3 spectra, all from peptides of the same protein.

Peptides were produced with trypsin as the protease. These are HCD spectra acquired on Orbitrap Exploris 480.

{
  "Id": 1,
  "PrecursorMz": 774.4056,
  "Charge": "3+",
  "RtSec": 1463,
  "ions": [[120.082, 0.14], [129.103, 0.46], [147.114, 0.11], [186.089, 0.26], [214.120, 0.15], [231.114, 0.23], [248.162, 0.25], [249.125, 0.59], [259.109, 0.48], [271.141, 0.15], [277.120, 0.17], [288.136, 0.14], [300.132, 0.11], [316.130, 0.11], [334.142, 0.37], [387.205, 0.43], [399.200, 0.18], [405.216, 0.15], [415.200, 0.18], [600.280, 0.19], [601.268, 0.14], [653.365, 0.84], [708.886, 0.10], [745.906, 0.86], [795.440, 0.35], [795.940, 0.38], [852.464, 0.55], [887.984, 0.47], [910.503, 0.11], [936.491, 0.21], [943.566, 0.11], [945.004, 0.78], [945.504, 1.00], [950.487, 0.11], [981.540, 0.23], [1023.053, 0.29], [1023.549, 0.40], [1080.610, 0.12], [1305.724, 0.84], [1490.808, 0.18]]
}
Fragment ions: 147.114 is y1, 248.162 is y2, 910.503 is y7, 981.540 is y8, 1080.610 is y9, 1305.724 is y11, 653.365 is y11^2, 1490.808 is y13, 745.906 is y13^2, 795.440 is y14^2, 852.464 is y15^2, 887.984 is y16^2, 945.004 is y17^2, 1023.053 is y19^2, 277.120 is b2, 334.142 is b3, 129.103 is y1-18, 708.886 is y12-17^2, 936.491 is y17-17^2, 259.109 is b2-18, 316.130 is b3-18, 415.200 is b4-18, 600.280 is b6-18, 601.268 is b6-17, 249.125 is a2, 186.089 is int. NA, 214.120 is int. VN, 271.141 is int. GVN, 300.132 is int. NAN, 399.200 is int. VNAN, 120.082 is Imm-F, 795.940 is y14^2 iso1, 945.504 is y17^2 iso1, 1023.549 is y19^2 iso1
Interpretation: EFGVNANVGQPQVAYRETITK
Chance of being right: 0.99
Other possibilities: n/a

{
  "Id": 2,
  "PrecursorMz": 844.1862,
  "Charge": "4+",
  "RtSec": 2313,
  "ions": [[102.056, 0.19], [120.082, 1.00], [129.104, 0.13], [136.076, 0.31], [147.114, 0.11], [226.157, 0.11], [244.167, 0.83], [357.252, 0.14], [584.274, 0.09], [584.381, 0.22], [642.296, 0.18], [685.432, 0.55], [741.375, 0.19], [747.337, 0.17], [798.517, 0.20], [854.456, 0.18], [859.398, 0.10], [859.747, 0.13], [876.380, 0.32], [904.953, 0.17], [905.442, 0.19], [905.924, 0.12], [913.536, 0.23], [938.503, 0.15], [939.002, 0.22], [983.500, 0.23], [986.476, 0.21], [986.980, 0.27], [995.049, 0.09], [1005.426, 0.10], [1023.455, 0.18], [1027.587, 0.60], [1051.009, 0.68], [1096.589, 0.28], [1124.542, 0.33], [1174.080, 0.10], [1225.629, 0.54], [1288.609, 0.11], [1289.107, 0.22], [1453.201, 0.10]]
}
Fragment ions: 147.114 is y1, 244.167 is y2, 357.252 is y3, 584.381 is y6, 685.432 is y7, 798.517 is y8, 913.536 is y9, 1027.587 is y10, 642.296 is b6, 741.375 is b7, 854.456 is b8, 983.500 is b9, 1096.589 is b10, 1225.629 is b11, 904.953 is b17^2, 986.476 is b18^2, 1051.009 is b19^2, 1124.542 is b20^2, 1174.080 is b21^2, 1288.609 is b23^2, 859.398 is b23^3, 129.104 is y1-18, 226.157 is y2-18, 584.274 is int. PKEDGG, 102.056 is Imm-E, 120.082 is Imm-F, 136.076 is Imm-Y, 986.980 is b18^2 iso1, 1289.107 is b23^2 iso1
Interpretation: GQYGHVVLEIEPKEDGGYEFVNDITGGIIPK
Chance of being right: 0.99
Other possibilities: n/a

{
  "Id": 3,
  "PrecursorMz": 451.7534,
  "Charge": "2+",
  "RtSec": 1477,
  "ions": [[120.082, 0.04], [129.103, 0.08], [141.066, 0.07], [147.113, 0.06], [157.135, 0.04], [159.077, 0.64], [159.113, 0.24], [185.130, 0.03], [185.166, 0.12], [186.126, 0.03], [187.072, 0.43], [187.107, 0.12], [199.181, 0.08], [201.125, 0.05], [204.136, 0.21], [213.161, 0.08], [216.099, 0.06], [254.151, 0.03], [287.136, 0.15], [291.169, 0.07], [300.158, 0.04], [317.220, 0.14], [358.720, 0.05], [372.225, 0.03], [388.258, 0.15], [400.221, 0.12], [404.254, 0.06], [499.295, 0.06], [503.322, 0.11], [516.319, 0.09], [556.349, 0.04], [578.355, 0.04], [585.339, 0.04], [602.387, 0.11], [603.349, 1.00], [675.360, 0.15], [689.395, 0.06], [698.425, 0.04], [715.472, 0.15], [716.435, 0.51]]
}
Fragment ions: 147.113 is y1, 204.136 is y2, 317.220 is y3, 388.258 is y4, 516.319 is y5, 603.349 is y6, 716.435 is y7, 358.720 is y7^2, 187.072 is b2, 300.158 is b3, 129.103 is y1-18, 186.126 is y2-18, 187.107 is y2-17, 499.295 is y5-17, 585.339 is y6-18, 698.425 is y7-18, 159.077 is a2, 157.135 is int. AL-28, 185.130 is int. AL, 201.125 is int. LS, 216.099 is int. SQ, 287.136 is int. SQA, 400.221 is int. ALSQ
Interpretation: DALSQALGK
Chance of being right: 0.99
Other possibilities: n/a
Further peaks fit a co-eluting peptide: SVIVVLSGK (2+, m/z 451.29): 291.169 is y3, 404.254 is y4, 503.322 is y5, 602.387 is y6, 715.472 is y7

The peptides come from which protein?
Elongation factor G (fusA, A0A4P6HNU5, Solidesulfovibrio carbinolicus).

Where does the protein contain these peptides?
DALSQALGK (422-430), EFGVNANVGQPQVAYRETITK (469-489), GQYGHVVLEIEPKEDGGYEFVNDITGGIIPK (505-535).

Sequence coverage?
9% coverage, from 61 of 690 residues.